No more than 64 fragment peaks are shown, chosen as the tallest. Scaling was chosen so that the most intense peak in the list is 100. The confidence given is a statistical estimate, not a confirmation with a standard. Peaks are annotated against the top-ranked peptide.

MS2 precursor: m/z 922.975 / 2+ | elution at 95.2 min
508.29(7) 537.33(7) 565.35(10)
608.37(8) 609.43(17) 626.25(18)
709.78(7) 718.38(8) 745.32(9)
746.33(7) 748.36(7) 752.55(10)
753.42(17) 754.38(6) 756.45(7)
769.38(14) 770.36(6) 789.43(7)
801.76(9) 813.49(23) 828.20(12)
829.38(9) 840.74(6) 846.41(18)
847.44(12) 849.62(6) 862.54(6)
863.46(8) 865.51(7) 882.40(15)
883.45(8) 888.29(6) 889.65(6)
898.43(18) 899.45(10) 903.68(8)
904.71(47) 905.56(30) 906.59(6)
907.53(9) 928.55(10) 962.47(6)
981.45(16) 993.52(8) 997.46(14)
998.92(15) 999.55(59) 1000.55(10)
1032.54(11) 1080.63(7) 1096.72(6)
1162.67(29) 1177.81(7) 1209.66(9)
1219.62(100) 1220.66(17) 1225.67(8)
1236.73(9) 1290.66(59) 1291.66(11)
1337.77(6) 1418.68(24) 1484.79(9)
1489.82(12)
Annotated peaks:
y(4) 508.29
y(5) 609.43
y(6) 756.45
y(7) 813.49
y(8) 928.55
y(9) 999.55
y(10) 1162.67
y(11) 1219.62
y(12) 1290.66
y(13) 1418.68
y(14) 1489.82
y(14)++ 745.32
b(6) 626.25
b(8) 846.41
b(10) 1032.54
b(12) 1236.73
b(13) 1337.77
b(14) 1484.79
y(16)-H2O++ 849.62
b(5)-H2O 537.33
b(6)-H2O 608.37
b(8) iso1 847.44
y(9) iso1 1000.55
y(11) iso1 1220.66
y(12) iso1 1291.66
Leading candidate: ELLAQAGYADGFTFTIK
Estimated confidence: 0.99
Molecular formula: C86H129N19O26; Calculated monoisotopic mass: 1843.9356 Da; Matched intensity: 55%; From protein: Peptide/nickel transport system substrate-binding protein (SAMN02745229_00618, A0A1M5TTC9); Protein positions: 335-351; Organism: Butyrivibrio fibrisolvens; Precursor neutral mass: 1843.935 Da; Order not shown by the fragments: E1-L3, T15-K17

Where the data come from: Conditions of this sample: medium: YCFA medium. Protein digestion was performed with trypsin. Fragmentation technique: CID. Low-resolution MS/MS; allow 0.5 m/z on fragment masses.